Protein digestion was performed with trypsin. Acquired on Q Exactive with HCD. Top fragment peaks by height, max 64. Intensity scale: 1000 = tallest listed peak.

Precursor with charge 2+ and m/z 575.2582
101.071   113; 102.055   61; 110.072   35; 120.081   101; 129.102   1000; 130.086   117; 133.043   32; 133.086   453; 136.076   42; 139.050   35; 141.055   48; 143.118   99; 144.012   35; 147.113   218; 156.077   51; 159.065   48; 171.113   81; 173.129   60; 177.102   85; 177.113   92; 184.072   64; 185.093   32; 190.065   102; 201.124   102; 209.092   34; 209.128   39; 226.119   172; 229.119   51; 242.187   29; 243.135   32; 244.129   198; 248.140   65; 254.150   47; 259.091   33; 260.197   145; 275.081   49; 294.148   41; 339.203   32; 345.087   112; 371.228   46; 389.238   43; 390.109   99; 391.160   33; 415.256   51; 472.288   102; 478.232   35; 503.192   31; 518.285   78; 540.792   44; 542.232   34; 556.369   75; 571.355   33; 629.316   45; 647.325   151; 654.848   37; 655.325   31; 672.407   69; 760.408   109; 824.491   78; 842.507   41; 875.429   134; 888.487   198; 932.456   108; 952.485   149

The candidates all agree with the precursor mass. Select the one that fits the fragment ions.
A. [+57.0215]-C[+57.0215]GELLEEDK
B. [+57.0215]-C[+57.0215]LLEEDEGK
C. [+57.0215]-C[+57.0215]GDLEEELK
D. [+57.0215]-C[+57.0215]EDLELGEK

C = [+57.0215]-C[+57.0215]GDLEEELK. b and y ions matched: 4 for A, 2 for B, 11 for C and 2 for D.

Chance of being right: 90%
Ion assignments:
- y1, 147.113
- y2, 260.197
- y3, 389.238
- y4, 518.285
- y5, 647.325
- y6, 760.408
- y7, 875.429
- y8, 932.456
- b2, 275.081
- b3, 390.109
- b4, 503.192
- y1-H2O, 129.102
- y1-NH3, 130.086
- y2-H2O, 242.187
- y3-H2O, 371.228
- y5-H2O, 629.316
- a1, 190.065
- imm. E, 102.055
- imm. C(cam), 133.043